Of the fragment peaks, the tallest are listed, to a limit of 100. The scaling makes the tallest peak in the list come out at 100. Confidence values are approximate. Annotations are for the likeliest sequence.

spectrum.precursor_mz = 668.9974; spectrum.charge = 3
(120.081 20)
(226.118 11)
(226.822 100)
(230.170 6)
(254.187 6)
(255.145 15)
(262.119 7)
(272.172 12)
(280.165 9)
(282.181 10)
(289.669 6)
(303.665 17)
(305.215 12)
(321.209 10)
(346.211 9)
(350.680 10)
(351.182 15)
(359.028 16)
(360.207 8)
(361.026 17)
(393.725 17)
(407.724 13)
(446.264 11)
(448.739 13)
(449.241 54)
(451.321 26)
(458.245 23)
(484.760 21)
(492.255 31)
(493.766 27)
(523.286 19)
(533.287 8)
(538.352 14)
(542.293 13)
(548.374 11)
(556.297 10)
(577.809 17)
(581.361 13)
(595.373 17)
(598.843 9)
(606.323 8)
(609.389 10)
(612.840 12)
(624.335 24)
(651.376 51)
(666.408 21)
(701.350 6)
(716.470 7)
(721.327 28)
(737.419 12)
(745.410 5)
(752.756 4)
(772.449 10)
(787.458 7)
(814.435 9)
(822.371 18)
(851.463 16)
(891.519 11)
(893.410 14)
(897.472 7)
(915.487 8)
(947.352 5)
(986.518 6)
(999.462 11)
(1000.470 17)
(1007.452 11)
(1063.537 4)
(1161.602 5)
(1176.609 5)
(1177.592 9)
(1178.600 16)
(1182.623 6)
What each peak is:
120.081: immonium F
255.145: y2-NH3
272.172: y2
305.215: cleaved tag
492.255: y4
523.286: b2
606.323: b3-H2O
624.335: b3
721.327: y7
737.419: b4
787.458: b5-CH4SO
822.371: y8
851.463: b5
893.410: y9
1007.452: y10
Peptide candidates: {"(tmtpro)-M(ox)ATLNFNATGGDGYPR": "confident, 99%"}
Modifications: a TMTpro tag on the N-terminus and oxidation on M1
Elemental formula: C80[13C]7H134N22[15N]2O28S
Calculated monoisotopic mass: 2003.9696 Da
Intensity explained: 23%
Backbone bonds with an ion: 10 of 15
Neutral mass: 2003.970 Da

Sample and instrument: Proteolysis was carried out with trypsin. Instrument for these spectra: Orbitrap Fusion Lumos.